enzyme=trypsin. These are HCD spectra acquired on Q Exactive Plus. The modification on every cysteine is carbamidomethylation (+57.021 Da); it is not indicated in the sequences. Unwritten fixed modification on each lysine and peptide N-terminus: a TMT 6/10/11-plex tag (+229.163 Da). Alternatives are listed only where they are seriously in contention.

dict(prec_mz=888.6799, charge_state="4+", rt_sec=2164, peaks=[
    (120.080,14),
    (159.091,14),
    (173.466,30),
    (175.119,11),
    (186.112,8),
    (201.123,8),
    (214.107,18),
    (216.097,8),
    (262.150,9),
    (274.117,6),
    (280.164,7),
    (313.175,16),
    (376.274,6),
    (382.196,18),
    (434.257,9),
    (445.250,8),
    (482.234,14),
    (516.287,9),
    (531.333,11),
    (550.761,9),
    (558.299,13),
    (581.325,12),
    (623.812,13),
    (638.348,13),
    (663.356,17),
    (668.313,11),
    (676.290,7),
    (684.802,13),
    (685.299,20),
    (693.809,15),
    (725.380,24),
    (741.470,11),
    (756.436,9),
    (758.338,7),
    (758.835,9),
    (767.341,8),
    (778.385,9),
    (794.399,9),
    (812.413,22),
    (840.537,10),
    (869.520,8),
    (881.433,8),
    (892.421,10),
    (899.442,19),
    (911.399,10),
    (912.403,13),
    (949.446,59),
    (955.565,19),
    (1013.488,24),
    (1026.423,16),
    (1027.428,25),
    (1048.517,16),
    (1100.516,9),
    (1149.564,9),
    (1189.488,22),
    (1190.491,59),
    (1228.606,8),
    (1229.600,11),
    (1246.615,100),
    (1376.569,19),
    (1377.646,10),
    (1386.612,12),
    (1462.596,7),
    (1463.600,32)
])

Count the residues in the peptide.
32 residues long.

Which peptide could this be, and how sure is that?
GFFGSSSNSGNDFISLLSQMPTVGNDFAAQAR (confidence 99%)

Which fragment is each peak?
1246.615: y12
949.446: y9
725.380: b5
1013.488: b8
812.413: b6
899.442: b7
663.356: y6
1048.517: y10
120.080: imm F
638.348: b4
623.812: y12++
1386.612: b12
581.325: b3
1229.600: y12-NH3
175.119: y1
892.421: y8
1377.646: y13
1149.564: y11
516.287: y5
1100.516: b9
434.257: b2
794.399: b6-H2O
778.385: y7
445.250: y4
881.433: b7-H2O
216.097: int(SQ)
1228.606: y12-H2O
201.123: int(IS)
Probably co-isolated: SLTPIVDPSLLVQDSEYLETHLIVVPTNAR, 4+, precursor 887.99. Ions: b3 531.333, y5 558.299, b5 741.470, y7 756.436, b6 840.537, y8 869.520, b7 955.565